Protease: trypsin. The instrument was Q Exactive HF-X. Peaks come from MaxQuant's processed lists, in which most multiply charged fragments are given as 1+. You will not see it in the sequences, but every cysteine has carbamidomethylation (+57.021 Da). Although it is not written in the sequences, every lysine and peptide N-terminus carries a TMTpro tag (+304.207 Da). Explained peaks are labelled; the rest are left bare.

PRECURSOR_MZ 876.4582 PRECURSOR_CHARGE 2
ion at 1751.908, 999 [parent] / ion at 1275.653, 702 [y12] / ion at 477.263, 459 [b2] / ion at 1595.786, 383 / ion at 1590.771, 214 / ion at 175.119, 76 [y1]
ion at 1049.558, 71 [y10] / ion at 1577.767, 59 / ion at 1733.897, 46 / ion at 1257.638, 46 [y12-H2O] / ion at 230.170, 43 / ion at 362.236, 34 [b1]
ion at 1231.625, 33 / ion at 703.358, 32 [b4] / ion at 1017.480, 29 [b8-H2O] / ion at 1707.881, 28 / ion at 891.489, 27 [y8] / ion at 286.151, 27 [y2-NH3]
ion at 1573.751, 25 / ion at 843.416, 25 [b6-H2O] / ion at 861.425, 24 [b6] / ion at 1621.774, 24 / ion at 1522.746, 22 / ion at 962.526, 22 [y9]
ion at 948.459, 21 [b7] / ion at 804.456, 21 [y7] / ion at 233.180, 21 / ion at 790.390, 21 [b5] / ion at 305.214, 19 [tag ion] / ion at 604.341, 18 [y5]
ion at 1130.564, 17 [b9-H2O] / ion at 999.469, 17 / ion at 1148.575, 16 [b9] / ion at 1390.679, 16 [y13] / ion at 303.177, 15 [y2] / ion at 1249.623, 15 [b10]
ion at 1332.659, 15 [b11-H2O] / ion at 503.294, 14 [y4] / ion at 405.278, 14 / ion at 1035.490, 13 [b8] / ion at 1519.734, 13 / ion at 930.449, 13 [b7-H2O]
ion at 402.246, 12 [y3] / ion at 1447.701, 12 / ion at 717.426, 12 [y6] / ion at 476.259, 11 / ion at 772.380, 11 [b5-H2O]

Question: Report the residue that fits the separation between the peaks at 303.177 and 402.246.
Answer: The residue matching the gap of 99.069 is valine (V), residue mass 99.068.

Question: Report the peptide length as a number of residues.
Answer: Residues: 14.

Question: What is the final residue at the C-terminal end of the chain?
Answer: R, that is, arginine.

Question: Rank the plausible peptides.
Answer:
* GDPESASSLTTVQR (99%)

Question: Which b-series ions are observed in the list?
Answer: b1, b2, b4, b5, b6, b7, b8, b9 and b10.